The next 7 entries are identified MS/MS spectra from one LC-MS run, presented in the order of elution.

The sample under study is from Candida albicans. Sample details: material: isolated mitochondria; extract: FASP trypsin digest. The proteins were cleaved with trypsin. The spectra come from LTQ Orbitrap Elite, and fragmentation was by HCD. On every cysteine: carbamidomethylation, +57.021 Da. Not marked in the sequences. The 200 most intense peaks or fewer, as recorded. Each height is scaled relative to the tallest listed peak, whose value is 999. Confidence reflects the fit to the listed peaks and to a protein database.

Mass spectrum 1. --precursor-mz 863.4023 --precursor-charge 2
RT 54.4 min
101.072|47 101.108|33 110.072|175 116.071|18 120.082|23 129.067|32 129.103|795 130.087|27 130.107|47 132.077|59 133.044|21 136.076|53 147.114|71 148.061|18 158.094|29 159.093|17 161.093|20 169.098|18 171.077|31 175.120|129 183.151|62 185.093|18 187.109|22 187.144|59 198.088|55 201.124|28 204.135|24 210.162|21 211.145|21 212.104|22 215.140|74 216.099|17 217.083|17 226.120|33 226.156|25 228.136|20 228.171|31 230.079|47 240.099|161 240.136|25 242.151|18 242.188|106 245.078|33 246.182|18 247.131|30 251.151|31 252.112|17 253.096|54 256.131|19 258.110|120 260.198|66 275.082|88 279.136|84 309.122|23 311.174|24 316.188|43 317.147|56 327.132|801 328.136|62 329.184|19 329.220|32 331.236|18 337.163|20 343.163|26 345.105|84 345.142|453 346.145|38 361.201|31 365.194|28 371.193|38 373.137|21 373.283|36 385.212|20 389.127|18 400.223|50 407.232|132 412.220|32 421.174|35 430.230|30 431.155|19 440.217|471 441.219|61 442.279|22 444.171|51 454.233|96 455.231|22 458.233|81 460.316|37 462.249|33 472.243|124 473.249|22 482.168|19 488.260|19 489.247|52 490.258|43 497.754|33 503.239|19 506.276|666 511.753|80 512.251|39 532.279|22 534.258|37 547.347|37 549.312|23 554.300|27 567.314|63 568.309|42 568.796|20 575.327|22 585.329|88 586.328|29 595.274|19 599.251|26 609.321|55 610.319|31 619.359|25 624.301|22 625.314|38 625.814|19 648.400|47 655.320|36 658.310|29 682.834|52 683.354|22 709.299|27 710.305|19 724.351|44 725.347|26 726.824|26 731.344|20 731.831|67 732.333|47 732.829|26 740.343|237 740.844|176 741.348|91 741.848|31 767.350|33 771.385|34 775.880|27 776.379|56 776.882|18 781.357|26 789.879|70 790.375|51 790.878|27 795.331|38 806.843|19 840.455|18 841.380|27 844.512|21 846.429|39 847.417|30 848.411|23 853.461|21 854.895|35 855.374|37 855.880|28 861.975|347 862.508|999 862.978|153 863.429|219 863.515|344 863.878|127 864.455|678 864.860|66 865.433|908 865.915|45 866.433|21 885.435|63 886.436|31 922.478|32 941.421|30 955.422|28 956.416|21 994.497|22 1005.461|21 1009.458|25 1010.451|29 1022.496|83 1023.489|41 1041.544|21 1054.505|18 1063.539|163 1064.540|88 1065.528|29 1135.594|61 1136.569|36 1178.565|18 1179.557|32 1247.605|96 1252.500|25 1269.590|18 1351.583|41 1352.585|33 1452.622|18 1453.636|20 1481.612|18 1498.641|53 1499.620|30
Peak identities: [(148.061, "y1"), (247.131, "y2"), (841.380, "y7"), (955.422, "y8"), (1498.641, "y13"), (228.171, "b2"), (400.223, "b4"), (658.310, "b6"), (771.385, "b7"), (885.435, "b8"), (1022.496, "b9"), (511.753, "b9++"), (1135.594, "b10"), (625.314, "b11++"), (682.834, "b12++"), (740.343, "b13++"), (789.879, "b14++"), (1179.557, "y10-H2O"), (1481.612, "y13-NH3"), (210.162, "b2-H2O"), (211.145, "b2-NH3"), (1005.461, "b9-NH3"), (503.239, "b9-NH3++"), (731.344, "b13-H2O++"), (731.831, "b13-NH3++"), (781.357, "b14-NH3++"), (101.108, "a1"), (994.497, "a9"), (854.895, "precursor-NH3++"), (110.072, "immonium H"), (512.251, "b9++ M+1"), (625.814, "b11++ M+1"), (732.333, "b13-NH3++ M+1"), (732.829, "b13-NH3++ M+2"), (740.844, "b13++ M+1"), (741.348, "b13++ M+2"), (741.848, "b13++ M+3"), (790.375, "b14++ M+1"), (790.878, "b14++ M+2"), (886.436, "b8 M+1")]
Putative peptide: KVGDEEINHINDDVE
Match confidence: 90%
Calculated monoisotopic mass: 1724.7853 Da
Bonds covered: 11 of 14
Order not shown by the fragments: K1-V2, G3-D4
Another precursor seems to contribute: NCNCDPNKDFTWR/2 at m/z 863.86, with y1 175.120, b2 275.082, y2 361.201, b3 389.127, y3 462.249, y4 609.321, y5 724.351, y8 1063.539, y9 1178.565

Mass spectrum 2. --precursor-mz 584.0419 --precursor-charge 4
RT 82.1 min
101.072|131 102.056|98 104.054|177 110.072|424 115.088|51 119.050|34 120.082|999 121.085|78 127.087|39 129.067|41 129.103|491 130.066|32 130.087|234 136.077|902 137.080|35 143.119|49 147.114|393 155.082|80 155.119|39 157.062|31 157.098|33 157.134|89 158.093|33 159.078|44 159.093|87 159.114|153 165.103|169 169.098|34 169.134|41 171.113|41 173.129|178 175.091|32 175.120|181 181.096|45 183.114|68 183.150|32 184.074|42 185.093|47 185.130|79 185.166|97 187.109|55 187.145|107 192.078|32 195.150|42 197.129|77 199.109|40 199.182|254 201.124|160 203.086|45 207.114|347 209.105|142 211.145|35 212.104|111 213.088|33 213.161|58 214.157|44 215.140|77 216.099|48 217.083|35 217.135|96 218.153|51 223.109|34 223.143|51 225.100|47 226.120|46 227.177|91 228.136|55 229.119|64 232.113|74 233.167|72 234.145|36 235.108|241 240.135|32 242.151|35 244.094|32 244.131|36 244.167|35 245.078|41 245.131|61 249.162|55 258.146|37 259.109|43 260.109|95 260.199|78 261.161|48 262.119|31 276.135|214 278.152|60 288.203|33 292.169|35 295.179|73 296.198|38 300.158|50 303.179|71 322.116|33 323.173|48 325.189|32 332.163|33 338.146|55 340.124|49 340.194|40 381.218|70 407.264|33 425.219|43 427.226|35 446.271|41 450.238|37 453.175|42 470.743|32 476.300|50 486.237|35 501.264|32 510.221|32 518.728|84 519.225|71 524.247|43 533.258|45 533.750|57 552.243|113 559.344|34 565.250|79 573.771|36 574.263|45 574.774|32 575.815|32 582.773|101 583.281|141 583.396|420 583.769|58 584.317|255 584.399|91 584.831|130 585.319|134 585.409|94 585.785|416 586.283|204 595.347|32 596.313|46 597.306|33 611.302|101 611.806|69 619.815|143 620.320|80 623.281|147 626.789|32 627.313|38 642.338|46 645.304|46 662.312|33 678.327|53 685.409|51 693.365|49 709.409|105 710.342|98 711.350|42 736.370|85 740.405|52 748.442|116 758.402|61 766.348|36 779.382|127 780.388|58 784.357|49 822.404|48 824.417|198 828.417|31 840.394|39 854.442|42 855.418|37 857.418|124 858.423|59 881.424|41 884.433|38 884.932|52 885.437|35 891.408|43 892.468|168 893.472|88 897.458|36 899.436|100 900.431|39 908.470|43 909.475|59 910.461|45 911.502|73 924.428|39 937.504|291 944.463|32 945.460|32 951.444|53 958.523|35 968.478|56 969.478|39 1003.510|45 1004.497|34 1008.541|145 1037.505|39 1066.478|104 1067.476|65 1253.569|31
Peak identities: [(147.114, "y1"), (278.152, "y2"), (450.238, "y4"), (693.365, "y6"), (822.404, "y7"), (951.444, "y8"), (1066.478, "y9"), (626.789, "y11++"), (662.312, "y12++"), (884.433, "y16++"), (227.177, "b2"), (897.458, "b8"), (129.103, "y1-H2O"), (130.087, "y1-NH3"), (332.163, "y3-NH3"), (710.342, "y13-NH3++"), (323.173, "b6-H2O++"), (199.182, "a2"), (240.135, "internal ASV-H2O"), (258.146, "internal ASV"), (102.056, "immonium E"), (104.054, "immonium M"), (110.072, "immonium H"), (120.082, "immonium F"), (121.085, "immonium F M+1"), (884.932, "y16++ M+1"), (885.437, "y16++ M+2"), (1067.476, "y9 M+1")]
Putative peptide: ILDSHPFSIASVDEEDKTAMK
Match confidence: 90%
Calculated monoisotopic mass: 2332.1257 Da
Bonds covered: 12 of 20
Order not shown by the fragments: D3-H5, P6-S8, S11-V12, D16-K17, T18-A19

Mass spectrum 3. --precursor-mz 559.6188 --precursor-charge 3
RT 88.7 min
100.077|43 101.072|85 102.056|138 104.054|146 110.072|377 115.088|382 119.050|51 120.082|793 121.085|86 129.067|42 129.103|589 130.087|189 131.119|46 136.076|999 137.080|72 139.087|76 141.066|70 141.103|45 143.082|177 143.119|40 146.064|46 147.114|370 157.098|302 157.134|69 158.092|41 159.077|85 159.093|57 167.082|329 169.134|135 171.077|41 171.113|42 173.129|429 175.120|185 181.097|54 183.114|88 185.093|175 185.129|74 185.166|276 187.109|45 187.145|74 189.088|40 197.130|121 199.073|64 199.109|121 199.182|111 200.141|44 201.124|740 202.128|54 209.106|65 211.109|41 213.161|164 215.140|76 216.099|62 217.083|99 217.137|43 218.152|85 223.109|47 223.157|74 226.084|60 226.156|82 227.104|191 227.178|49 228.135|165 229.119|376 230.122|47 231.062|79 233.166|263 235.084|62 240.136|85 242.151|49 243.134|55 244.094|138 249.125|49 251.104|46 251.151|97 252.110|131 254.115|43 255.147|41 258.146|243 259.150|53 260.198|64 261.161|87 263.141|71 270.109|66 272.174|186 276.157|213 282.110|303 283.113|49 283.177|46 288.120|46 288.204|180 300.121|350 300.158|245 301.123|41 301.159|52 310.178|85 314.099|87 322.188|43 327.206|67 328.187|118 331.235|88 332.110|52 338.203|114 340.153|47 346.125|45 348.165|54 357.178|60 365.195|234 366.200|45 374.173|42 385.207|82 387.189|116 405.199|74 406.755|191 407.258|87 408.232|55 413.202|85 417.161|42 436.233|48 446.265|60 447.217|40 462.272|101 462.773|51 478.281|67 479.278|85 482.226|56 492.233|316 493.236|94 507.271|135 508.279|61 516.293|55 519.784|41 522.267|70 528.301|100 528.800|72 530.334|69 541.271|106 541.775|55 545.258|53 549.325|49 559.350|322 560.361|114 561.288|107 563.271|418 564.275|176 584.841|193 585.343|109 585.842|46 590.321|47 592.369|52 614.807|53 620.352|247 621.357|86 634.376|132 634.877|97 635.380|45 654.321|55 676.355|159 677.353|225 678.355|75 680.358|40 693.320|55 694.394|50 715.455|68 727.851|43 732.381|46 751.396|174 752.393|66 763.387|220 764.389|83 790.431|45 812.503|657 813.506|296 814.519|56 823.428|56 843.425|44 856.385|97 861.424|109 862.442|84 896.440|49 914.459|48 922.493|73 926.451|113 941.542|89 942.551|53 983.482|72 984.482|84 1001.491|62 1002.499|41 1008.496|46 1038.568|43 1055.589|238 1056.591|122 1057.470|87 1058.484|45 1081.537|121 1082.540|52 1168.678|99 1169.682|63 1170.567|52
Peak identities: [(147.114, "y1"), (276.157, "y2"), (405.199, "y3"), (492.233, "y4"), (563.271, "y5"), (676.355, "y6"), (763.387, "y7"), (926.451, "y8"), (1170.567, "y10"), (654.321, "y11++"), (143.082, "b2"), (507.271, "b5"), (620.352, "b6"), (751.396, "b7"), (914.459, "b8"), (1001.491, "b9"), (129.103, "y1-H2O"), (130.087, "y1-NH3"), (258.146, "y2-H2O"), (387.189, "y3-H2O"), (545.258, "y5-H2O"), (983.482, "b9-H2O"), (115.088, "a2"), (479.278, "a5"), (270.109, "internal ASE-H2O"), (288.120, "internal ASE"), (346.125, "internal SEE"), (365.195, "internal LNH"), (417.161, "internal ASEE"), (436.233, "internal ALNH"), (478.281, "internal LNHL"), (102.056, "immonium E"), (104.054, "immonium M"), (110.072, "immonium H"), (136.076, "immonium Y"), (137.080, "immonium Y M+1"), (259.150, "y2-H2O M+1"), (366.200, "internal LNH M+1"), (493.236, "y4 M+1"), (508.279, "b5 M+1"), (564.275, "y5 M+1"), (621.357, "b6 M+1"), (752.393, "b7 M+1"), (764.389, "y7 M+1"), (984.482, "b9-H2O M+1"), (1002.499, "b9 M+1")]
Putative peptide: AALNHLMYSLASEEK
Match confidence: 99%
Calculated monoisotopic mass: 1675.8240 Da
Bonds covered: 12 of 14
Order not shown by the fragments: L3-N4

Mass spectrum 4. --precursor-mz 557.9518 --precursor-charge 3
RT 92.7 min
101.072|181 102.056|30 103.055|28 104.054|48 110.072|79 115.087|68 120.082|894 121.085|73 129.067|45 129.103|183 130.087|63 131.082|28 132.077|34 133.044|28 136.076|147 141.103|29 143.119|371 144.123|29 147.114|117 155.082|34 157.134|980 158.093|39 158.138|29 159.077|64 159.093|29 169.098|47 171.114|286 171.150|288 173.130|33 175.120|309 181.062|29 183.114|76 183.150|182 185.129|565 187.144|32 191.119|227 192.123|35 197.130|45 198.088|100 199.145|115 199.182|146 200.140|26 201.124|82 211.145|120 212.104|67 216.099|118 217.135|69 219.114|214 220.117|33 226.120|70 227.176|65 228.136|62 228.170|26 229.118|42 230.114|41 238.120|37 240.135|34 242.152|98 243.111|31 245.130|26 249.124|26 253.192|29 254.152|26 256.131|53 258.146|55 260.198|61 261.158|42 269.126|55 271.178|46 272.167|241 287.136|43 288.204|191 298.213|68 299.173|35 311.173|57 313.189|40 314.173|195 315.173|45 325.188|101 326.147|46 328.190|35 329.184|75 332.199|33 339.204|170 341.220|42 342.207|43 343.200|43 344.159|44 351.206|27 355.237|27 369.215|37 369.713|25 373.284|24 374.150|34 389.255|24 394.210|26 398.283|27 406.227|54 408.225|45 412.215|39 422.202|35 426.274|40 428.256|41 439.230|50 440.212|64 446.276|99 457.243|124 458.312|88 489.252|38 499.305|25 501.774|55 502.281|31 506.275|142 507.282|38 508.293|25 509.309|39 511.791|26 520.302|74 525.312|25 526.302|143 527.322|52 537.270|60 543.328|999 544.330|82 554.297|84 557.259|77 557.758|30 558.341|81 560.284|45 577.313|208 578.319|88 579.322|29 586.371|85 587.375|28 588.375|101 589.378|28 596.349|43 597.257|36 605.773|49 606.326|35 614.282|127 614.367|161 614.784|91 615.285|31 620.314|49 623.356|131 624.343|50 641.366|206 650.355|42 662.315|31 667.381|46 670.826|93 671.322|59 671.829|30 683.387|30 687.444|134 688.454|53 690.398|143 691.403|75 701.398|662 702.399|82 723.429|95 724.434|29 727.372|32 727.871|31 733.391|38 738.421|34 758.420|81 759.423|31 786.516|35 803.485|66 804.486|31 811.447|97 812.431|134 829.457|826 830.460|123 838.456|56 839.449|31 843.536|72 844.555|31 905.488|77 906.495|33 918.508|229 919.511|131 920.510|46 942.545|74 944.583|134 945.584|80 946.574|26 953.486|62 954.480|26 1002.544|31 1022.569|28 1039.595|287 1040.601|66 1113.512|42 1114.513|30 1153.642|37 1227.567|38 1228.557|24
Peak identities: [(175.120, "y1"), (288.204, "y2"), (458.312, "y4"), (586.371, "y5"), (723.429, "y6"), (838.456, "y7"), (953.486, "y8"), (1113.512, "y9"), (1227.567, "y10"), (614.282, "y10++"), (670.826, "y11++"), (727.372, "y12++"), (219.114, "b2"), (332.199, "b3"), (158.093, "y1-NH3"), (271.178, "y2-NH3"), (605.773, "y10-NH3++"), (662.315, "y11-NH3++"), (191.119, "a2"), (101.072, "immonium Q"), (110.072, "immonium H"), (120.082, "immonium F"), (133.044, "immonium C(cam)"), (121.085, "immonium F M+1"), (192.123, "a2 M+1"), (220.117, "b2 M+1"), (587.375, "y5 M+1"), (614.784, "y10++ M+1"), (615.285, "y10++ M+2"), (671.322, "y11++ M+1"), (671.829, "y11++ M+2"), (724.434, "y6 M+1"), (727.871, "y12++ M+1"), (1114.513, "y9 M+1")]
Putative peptide: FALLNCDDHQGLLR
Match confidence: 99%
Calculated monoisotopic mass: 1670.8199 Da
Bonds covered: 11 of 13
Order not shown by the fragments: F1-A2, G11-L12
Another precursor seems to contribute: IPFGANIDIR/2 at m/z 558.32, with b2 211.145, y6 701.398, y7 758.420, y8 905.488, y9 1002.544

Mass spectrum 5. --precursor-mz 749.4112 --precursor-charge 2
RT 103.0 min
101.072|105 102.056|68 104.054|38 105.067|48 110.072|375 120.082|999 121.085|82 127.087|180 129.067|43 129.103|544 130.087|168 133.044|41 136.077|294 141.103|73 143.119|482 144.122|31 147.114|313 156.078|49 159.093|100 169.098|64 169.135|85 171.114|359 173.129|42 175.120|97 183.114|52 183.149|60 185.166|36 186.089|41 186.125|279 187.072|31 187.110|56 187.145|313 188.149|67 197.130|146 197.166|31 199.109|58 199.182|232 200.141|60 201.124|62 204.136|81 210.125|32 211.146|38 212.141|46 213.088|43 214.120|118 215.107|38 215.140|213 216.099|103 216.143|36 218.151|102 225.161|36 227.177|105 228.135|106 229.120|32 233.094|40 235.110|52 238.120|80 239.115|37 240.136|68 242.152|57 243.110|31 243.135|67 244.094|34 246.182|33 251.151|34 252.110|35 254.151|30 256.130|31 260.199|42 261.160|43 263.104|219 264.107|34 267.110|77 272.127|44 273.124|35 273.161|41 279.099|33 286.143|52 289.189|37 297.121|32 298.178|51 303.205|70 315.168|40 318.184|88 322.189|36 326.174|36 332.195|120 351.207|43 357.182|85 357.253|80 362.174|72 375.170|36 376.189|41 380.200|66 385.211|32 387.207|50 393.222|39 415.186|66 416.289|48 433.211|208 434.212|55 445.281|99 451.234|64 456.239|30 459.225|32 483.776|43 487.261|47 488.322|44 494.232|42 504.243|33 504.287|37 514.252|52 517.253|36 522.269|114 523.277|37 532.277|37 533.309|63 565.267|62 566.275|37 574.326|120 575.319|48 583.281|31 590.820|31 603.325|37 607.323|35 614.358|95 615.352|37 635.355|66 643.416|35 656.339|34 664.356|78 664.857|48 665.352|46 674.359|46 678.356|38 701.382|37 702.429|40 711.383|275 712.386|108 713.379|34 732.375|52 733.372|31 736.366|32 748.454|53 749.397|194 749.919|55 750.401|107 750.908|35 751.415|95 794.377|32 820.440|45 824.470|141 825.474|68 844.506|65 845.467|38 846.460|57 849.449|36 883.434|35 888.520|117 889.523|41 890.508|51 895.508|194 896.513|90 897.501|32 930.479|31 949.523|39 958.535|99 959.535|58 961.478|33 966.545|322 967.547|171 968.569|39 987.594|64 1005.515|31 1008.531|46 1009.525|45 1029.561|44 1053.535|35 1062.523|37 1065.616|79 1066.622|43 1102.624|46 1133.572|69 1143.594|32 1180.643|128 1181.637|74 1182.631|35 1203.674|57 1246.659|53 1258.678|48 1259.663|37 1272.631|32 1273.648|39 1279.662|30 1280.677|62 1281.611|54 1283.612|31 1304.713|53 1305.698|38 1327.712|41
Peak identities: [(147.114, "y1"), (218.151, "y2"), (332.195, "y3"), (445.281, "y4"), (574.326, "y5"), (711.383, "y6"), (824.470, "y7"), (895.508, "y8"), (966.545, "y9"), (483.776, "y9++"), (1065.616, "y10"), (533.309, "y10++"), (1180.643, "y11"), (590.820, "y11++"), (1327.712, "y12"), (664.356, "y12++"), (171.114, "b2"), (318.184, "b3"), (433.211, "b4"), (532.277, "b5"), (603.325, "b6"), (674.359, "b7"), (1053.535, "b10"), (1280.677, "b12"), (129.103, "y1-H2O"), (130.087, "y1-NH3"), (200.141, "y2-H2O"), (201.124, "y2-NH3"), (315.168, "y3-NH3"), (949.523, "y9-NH3"), (656.339, "b7-H2O"), (143.119, "a2"), (504.287, "a5"), (575.319, "a6"), (186.089, "internal NA"), (215.140, "internal EI-CO"), (228.135, "internal IN"), (235.110, "internal FD-CO"), (239.115, "internal HE-CO"), (242.152, "internal VAA"), (243.135, "internal EI"), (251.151, "internal IH"), (261.160, "internal LF"), (263.104, "internal FD"), (267.110, "internal HE"), (286.143, "internal DVA"), (322.189, "internal AIH"), (357.182, "internal EIN"), (362.174, "internal FDV"), (376.189, "internal LFD"), (451.234, "internal AIHE"), (102.056, "immonium E"), (110.072, "immonium H"), (120.082, "immonium F"), (121.085, "immonium F M+1"), (144.122, "a2 M+1"), (216.143, "internal EI-CO M+1"), (264.107, "internal FD M+1"), (434.212, "b4 M+1"), (664.857, "y12++ M+1"), (712.386, "y6 M+1"), (825.474, "y7 M+1"), (896.513, "y8 M+1"), (967.547, "y9 M+1"), (1066.622, "y10 M+1"), (1181.637, "y11 M+1"), (1182.631, "y11 M+2")]
Putative peptide: GLFDVAAIHEINAK
Match confidence: 99%
Calculated monoisotopic mass: 1496.7987 Da
Bonds covered: 12 of 13
Order not shown by the fragments: G1-L2

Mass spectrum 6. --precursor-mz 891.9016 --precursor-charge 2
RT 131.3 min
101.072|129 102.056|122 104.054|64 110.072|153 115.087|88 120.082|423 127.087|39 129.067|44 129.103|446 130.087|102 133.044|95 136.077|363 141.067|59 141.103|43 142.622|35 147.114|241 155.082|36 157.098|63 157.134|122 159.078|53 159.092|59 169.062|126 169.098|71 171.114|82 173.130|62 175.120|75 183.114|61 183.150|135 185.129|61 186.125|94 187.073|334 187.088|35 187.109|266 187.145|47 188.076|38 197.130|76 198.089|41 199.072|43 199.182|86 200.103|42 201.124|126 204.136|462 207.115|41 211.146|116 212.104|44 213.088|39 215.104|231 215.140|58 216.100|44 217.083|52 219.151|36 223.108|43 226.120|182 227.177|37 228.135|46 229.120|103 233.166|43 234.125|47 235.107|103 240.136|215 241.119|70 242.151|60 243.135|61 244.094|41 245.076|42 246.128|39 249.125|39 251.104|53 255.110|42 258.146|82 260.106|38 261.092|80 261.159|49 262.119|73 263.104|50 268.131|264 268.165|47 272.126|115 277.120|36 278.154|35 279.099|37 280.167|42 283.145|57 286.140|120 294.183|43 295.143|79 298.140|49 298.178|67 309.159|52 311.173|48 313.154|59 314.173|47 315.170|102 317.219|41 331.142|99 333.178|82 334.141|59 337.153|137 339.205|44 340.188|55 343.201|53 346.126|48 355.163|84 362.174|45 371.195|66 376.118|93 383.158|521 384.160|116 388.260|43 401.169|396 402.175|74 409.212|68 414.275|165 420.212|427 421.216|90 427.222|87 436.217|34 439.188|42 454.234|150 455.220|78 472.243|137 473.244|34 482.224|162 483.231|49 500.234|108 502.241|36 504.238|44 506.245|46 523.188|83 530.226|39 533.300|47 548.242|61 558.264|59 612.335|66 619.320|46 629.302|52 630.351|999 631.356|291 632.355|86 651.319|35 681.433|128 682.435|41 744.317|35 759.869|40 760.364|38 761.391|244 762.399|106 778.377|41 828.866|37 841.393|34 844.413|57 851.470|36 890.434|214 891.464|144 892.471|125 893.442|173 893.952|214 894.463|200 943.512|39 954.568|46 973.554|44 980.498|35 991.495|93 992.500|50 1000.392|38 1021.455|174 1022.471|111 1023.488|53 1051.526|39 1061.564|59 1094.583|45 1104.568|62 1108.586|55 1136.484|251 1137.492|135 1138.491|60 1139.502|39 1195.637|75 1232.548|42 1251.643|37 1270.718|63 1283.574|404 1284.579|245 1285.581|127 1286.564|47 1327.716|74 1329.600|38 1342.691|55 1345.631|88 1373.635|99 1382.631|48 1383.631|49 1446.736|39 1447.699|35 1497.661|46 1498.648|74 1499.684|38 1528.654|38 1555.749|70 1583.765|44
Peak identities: [(147.114, "y1"), (204.136, "y2"), (333.178, "y3"), (420.212, "y4"), (533.300, "y5"), (630.351, "y6"), (761.391, "y7"), (1283.574, "y11"), (1382.631, "y12"), (1497.661, "y13"), (187.073, "b2"), (286.140, "b3"), (401.169, "b4"), (500.234, "b5"), (129.103, "y1-H2O"), (130.087, "y1-NH3"), (186.125, "y2-H2O"), (187.109, "y2-NH3"), (315.170, "y3-H2O"), (612.335, "y6-H2O"), (502.241, "y9-H2O++"), (169.062, "b2-H2O"), (268.131, "b3-H2O"), (383.158, "b4-H2O"), (482.224, "b5-H2O"), (629.302, "b6-H2O"), (744.317, "b7-H2O"), (102.056, "a1"), (159.078, "a2"), (258.146, "a3"), (472.243, "a5"), (157.098, "internal GV"), (173.130, "internal IS-CO"), (183.114, "internal IS-H2O"), (183.150, "internal PI-CO"), (199.072, "internal SE-H2O"), (201.124, "internal IS"), (211.146, "internal PI"), (215.104, "internal VD"), (217.083, "internal SE"), (235.107, "internal FD-CO"), (261.092, "internal ME"), (263.104, "internal FD"), (272.126, "internal GVD"), (280.167, "internal PIS-H2O"), (298.178, "internal PIS"), (314.173, "internal VDV"), (362.174, "internal DVF"), (371.195, "internal GVDV"), (376.118, "internal DME"), (427.222, "internal PISE"), (523.188, "internal FDME"), (104.054, "immonium M"), (120.082, "immonium F"), (384.160, "b4-H2O M+1"), (402.175, "b4 M+1"), (421.216, "y4 M+1"), (473.244, "a5 M+1"), (483.231, "b5-H2O M+1"), (631.356, "y6 M+1"), (632.355, "y6 M+2"), (762.399, "y7 M+1"), (1284.579, "y11 M+1"), (1285.581, "y11 M+2"), (1383.631, "y12 M+1")]
Putative peptide: EGVDVFDMEMPISEGK
Match confidence: 99%
Calculated monoisotopic mass: 1781.7852 Da
Bonds covered: 11 of 15
Order not shown by the fragments: E1-G2, F6-E9

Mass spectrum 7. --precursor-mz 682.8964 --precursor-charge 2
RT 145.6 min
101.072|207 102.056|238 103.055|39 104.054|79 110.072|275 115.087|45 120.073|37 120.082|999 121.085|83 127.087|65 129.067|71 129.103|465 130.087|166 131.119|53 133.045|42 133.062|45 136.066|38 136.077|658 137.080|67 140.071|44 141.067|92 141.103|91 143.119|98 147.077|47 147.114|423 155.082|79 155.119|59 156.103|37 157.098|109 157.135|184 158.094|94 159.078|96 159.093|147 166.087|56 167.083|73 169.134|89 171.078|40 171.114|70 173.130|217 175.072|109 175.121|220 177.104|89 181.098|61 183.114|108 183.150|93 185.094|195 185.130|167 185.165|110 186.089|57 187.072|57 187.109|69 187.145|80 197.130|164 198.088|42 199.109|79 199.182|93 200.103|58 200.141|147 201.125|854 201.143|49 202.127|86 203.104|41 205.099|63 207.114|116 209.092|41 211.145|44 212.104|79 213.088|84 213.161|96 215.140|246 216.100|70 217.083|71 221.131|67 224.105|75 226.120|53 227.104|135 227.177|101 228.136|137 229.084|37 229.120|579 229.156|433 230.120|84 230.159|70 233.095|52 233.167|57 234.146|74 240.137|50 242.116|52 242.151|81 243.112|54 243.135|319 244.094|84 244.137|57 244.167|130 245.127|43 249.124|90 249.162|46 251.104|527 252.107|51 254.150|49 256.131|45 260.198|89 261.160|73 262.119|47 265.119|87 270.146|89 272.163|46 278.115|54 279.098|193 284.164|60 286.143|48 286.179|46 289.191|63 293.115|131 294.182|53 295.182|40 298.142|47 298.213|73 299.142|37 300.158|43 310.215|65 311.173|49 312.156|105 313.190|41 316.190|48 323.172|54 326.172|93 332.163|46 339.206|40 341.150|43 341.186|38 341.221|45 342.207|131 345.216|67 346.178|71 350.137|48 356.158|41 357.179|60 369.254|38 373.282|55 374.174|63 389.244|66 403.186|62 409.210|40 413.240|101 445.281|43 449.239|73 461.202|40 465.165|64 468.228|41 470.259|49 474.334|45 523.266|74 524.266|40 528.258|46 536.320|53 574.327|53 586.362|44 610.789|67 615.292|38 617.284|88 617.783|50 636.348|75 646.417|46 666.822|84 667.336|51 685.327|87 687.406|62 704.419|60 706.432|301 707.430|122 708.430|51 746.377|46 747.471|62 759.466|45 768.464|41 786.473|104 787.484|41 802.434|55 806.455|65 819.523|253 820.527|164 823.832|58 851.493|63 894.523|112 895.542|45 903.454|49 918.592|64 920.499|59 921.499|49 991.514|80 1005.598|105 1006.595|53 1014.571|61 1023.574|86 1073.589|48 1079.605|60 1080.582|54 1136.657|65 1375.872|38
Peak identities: [(147.114, "y1"), (260.198, "y2"), (373.282, "y3"), (474.334, "y4"), (646.417, "y6"), (747.471, "y7"), (894.523, "y8"), (1023.574, "y9"), (1136.657, "y10"), (229.120, "b2"), (342.207, "b3"), (129.103, "y1-H2O"), (130.087, "y1-NH3"), (201.125, "a2"), (286.179, "internal ATI"), (102.056, "immonium E"), (120.082, "immonium F"), (121.085, "immonium F M+1"), (202.127, "a2 M+1")]
Putative peptide: DILEFTTATILK
Match confidence: 90%
Calculated monoisotopic mass: 1363.7599 Da
Bonds covered: 9 of 11
Order not shown by the fragments: D1-I2, T7-A8